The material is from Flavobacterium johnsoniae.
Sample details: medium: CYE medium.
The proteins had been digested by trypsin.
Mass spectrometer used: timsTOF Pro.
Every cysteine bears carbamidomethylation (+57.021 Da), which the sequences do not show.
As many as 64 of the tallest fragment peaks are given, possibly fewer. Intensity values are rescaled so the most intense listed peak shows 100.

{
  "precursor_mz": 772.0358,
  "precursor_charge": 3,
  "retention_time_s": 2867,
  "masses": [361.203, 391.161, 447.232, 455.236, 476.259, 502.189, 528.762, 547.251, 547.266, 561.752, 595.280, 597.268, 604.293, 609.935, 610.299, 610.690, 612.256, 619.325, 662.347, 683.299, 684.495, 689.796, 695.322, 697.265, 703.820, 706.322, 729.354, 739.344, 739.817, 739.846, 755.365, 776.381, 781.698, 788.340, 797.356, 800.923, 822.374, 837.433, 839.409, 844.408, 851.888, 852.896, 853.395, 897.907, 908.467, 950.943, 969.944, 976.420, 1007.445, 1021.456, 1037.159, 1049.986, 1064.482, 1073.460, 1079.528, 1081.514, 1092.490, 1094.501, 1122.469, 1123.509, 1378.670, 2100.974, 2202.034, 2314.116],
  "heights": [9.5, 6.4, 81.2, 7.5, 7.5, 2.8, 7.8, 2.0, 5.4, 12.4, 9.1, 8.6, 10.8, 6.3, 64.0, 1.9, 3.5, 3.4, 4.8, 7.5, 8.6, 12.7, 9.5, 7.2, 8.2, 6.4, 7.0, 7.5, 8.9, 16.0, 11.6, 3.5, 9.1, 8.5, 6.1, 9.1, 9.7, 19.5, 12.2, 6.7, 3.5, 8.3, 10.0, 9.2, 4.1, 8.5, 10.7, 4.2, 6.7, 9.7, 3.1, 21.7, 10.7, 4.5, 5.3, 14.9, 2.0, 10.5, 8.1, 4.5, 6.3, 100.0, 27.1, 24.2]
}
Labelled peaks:
* 447.23 = y4
* 561.75 = b10++
* 610.30 = y5
* 703.82 = b13++
* 739.34 = b14++
* 822.37 = b7
* 837.43 = y7
* 852.90 = b16++
* 853.40 = b16++ 13C
* 908.47 = y8
* 969.94 = y17-NH3++
* 1007.45 = b9
* 1079.53 = y10
* 1092.49 = y20-NH3++
* 1122.47 = b10
* 1378.67 = y13
Hits:
* LTGSYYHNAN(deam)LGNANIYSANR [high]
Modifications: deamidation on N10
Chemical formula: C100H148N30O34
Precursor error: +3.5 ppm
Explained intensity: 34%
Bonds covered: 9 of 20
Protein: Porin (SAMN05444388_101124, A0A1M5FVJ1)
Protein positions: 269-289
Species: Flavobacterium johnsoniae
Order not shown by the fragments: L1-H7, G12-N13, N15-I16, S18-R21